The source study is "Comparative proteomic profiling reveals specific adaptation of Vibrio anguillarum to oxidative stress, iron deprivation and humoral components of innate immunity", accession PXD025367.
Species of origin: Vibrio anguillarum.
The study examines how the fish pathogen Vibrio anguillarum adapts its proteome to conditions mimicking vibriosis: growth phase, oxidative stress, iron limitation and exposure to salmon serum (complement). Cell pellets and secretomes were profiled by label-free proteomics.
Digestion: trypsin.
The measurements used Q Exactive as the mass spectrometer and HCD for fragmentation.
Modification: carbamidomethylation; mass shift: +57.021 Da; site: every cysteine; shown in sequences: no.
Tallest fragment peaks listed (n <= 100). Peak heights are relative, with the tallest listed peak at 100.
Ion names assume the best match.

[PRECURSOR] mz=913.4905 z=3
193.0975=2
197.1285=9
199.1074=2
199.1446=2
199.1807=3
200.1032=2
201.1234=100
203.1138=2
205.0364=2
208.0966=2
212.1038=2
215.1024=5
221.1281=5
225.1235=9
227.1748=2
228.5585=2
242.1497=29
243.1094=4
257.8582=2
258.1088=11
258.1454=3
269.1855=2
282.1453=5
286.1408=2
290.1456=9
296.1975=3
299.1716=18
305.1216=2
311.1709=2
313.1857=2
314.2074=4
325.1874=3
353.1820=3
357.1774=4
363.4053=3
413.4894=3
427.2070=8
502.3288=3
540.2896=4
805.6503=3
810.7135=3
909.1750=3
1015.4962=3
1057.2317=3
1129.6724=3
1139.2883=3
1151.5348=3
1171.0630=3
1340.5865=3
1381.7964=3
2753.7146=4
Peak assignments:
290.1456 y2 +DR
427.2070 y3 +H
540.2896 y4 +L
201.1234 b2 +SI
314.2074 b3 +L
296.1975 b3-H2O
199.1446 int(VV)
199.1807 int(IL-CO)
215.1024 int(DV)
227.1748 int(IL)
242.1497 int(LQ)
243.1094 int(NQ)
258.1088 int(AAD)
286.1408 int(ADV)
299.1716 int(LQG)
313.1857 int(GLAA)
357.1774 int(AADV)
Interpretation: SILQGLAADVVTFNQVTDVQVLHDR
Match probability: 60%